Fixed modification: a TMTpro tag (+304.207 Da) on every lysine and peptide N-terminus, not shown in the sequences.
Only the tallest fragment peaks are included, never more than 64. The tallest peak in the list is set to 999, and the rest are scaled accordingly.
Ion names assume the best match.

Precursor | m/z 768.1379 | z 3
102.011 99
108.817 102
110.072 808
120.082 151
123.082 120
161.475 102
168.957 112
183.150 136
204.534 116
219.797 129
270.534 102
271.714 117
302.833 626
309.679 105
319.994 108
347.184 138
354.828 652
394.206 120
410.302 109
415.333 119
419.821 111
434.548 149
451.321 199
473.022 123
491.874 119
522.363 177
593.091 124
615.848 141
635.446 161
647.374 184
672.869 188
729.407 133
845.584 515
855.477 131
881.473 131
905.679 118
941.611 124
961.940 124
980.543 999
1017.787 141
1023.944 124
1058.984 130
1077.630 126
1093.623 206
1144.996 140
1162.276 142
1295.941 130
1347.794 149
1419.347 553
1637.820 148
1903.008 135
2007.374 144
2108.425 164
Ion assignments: 451.321 -> y1+, 522.363 -> y2+, 635.446 -> y3+, 845.584 -> y5+, 647.374 -> b3+, 881.473 -> b5+, 980.543 -> b6+, 1093.623 -> b7+, 615.848 -> b8++, 672.869 -> b9++, 729.407 -> b10++, 110.072 -> immonium H, 120.082 -> immonium F
Sequences that fit:
1. NEVSFVIHNLPIIAK	very high
Mods: only the fixed ones
Monoisotopic mass: 2301.3706 Da
Mass error: +9.2 ppm
Explained intensity: 38%
Bond coverage: 10 of 14
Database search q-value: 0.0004
Protein match: Selenide, water dikinase 2 (Sephs2, P97364)
Organism: Mus musculus
Measured neutral mass: 2301.392 Da

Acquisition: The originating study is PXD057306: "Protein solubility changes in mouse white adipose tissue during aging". Biological source: Mus musculus. Conditions of this sample: run type: fraction series; material: white adipose tissue; fraction: basic pH reverse phase fraction 12. The peptides come from proteins digested with trypsin. Recorded with HCD fragmentation (instrument: Q Exactive HF).